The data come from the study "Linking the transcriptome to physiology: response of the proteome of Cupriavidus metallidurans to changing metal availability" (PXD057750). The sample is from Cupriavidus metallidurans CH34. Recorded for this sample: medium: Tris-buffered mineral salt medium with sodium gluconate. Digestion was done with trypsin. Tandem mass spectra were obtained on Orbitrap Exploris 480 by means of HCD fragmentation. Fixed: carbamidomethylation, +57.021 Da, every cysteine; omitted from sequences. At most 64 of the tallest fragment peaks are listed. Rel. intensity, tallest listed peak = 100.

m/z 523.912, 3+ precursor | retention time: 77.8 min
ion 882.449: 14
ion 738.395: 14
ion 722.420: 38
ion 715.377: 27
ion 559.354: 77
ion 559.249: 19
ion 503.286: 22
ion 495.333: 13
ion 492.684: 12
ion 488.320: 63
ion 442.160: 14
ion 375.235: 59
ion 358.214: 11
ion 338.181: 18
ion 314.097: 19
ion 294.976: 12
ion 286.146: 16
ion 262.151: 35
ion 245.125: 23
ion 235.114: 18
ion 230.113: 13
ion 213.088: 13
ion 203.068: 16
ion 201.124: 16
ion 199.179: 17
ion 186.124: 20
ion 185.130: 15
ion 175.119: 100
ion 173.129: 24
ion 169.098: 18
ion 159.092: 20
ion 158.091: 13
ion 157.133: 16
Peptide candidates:
1) DDTQVECYALLSR | very high
Monoisotopic mass: 1568.7141 Da | Cleavages seen: 7 of 12 | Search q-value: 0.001 | Species: Cupriavidus metallidurans | Observed mass: 1568.714 Da | Order not shown by the fragments: D1-E6
Fragment assignments: y1 175.119, y5 559.354, y4 488.320, y3 375.235, y6 722.420, y2 262.151, int(LS-28) 173.129, y2-17 245.125, b3-18 314.097, int(LS) 201.124, a2 203.068, int(AL-28) 157.133, int(AL) 185.130, y7 882.449, b4-18 442.160, y1-17 158.091, int(TQ) 230.113